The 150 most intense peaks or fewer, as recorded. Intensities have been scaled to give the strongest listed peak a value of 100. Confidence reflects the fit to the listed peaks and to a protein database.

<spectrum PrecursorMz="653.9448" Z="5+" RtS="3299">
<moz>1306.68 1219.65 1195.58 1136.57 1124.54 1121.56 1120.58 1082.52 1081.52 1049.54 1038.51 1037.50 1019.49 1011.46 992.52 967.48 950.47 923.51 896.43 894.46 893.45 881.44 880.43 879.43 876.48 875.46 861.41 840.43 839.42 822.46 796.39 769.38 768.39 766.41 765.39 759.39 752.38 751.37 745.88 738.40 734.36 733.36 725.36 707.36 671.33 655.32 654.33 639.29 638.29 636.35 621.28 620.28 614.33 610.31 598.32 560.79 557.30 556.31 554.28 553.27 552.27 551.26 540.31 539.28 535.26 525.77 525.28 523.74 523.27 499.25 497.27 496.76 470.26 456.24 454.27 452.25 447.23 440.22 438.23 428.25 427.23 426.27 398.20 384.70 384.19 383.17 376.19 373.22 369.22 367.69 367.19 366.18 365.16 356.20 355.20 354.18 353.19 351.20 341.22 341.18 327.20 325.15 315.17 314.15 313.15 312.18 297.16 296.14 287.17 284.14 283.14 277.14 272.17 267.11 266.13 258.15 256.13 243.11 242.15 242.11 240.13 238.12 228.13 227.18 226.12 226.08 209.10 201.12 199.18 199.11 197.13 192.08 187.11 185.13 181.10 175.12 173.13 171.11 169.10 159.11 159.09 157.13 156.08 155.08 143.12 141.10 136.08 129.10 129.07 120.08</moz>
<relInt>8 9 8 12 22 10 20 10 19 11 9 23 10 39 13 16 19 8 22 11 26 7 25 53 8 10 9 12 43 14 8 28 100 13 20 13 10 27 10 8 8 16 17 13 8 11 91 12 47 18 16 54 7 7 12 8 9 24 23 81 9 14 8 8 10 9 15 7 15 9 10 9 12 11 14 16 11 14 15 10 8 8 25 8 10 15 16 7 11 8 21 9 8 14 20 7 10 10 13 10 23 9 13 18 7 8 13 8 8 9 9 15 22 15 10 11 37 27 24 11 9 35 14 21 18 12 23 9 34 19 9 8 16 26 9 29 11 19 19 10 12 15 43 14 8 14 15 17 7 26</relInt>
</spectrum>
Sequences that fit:
1. AHSSPASLQLGAVSPGTLTPTGVVSGPAATPTAQH, high, 99%
Chemical formula: C141H229N41O48 | Calculated monoisotopic mass: 3264.6739 Da | Bonds covered: 22 of 34 | Source protein: Transcriptional coactivator YAP1 (YAP1, P46937) | Position in protein: 125-159 | Taxon: Homo sapiens
Ion assignments:
156.08,y1
284.14,y2
553.27,y5
277.14,y5²⁺
725.36,y7
796.39,y8
893.45,y9
447.23,y9²⁺
950.47,y10
1037.50,y11
1136.57,y12
745.88,y16²⁺
209.10,b2
296.14,b3
383.17,b4
551.26,b6
638.29,b7
751.37,b8
376.19,b8²⁺
879.43,b9
440.22,b9²⁺
992.52,b10
496.76,b10²⁺
1049.54,b11
525.28,b11²⁺
1120.58,b12
560.79,b12²⁺
1219.65,b13
1306.68,b14
266.13,y2-H2O
267.11,y2-NH3
535.26,y5-H2O
707.36,y7-H2O
354.18,y7-H2O²⁺
438.23,y9-H2O²⁺
1019.49,y11-H2O
365.16,b4-H2O
620.28,b7-H2O
733.36,b8-H2O
367.19,b8-H2O²⁺
861.41,b9-H2O
552.27,b12-NH3²⁺
226.12,int GPA
228.13,int GAV
238.12,int SPA-H2O
240.13,int PAA
242.11,int SPG
242.15,int LGA
256.13,int SPA
258.15,int AVS
297.16,int GPAA
313.15,int SGPA
315.17,int GAVS
341.18,int VSPG
341.22,int LGAV
355.20,int AVSP
369.22,int PASL
398.20,int PTAQ
454.27,int PTGVV
470.26,int PGTLT
497.27,int PASLQ
539.28,int PAATPT
367.69,b8-H2O²⁺ isotope
525.77,b11²⁺ isotope
554.28,y5 isotope
621.28,b7-H2O isotope
639.29,b7 isotope
734.36,b8-H2O isotope
752.38,b8 isotope
880.43,b9 isotope
881.44,b9 2nd isotope
894.46,y9 isotope
1038.51,y11 isotope

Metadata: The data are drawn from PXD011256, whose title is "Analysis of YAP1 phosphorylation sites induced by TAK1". Sample species: Homo sapiens. Digestion protease: trypsin. Measured on LTQ Orbitrap Elite (HCD).